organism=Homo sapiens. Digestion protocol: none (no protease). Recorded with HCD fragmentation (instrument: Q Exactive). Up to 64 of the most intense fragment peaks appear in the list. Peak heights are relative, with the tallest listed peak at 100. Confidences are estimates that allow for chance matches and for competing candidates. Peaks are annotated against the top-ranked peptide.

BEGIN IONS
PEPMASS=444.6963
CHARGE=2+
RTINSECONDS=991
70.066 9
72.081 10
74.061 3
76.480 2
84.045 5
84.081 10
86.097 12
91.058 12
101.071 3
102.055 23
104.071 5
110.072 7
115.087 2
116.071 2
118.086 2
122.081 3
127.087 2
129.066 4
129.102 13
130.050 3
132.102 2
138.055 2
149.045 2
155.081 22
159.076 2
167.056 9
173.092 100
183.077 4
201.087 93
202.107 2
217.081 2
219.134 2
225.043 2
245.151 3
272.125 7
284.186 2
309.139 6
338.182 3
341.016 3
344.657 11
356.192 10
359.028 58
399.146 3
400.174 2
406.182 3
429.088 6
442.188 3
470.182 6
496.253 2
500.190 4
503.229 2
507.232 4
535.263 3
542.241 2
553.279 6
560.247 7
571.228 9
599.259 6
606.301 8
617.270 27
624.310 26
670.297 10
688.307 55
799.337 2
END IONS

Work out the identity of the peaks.
y1: 118.086
y2: 219.134
y3: 356.192
y4: 503.229
y5: 560.247
y6: 617.270
y6^2: 309.139
y7: 688.307
y7^2: 344.657
b2: 201.087
b3: 272.125
y3-H2O: 338.182
y5-CH4SO: 496.253
y5-H2O: 542.241
y6-H2O: 599.259
y7-CH4SO: 624.310
y7-H2O: 670.297
y8-H2O: 799.337
y8-H2O^2: 400.174
b2-H2O: 183.077
a2: 173.092
int(AG-CO): 101.071
int(AG): 129.066
int(GGM[Oxidation]H): 399.146
imm. V: 72.081
imm. T: 74.061
imm. E-H2O: 84.045
imm. E: 102.055
imm. H: 110.072

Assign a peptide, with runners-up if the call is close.
AEAGGM[Oxidation]HTV (confidence 0.99)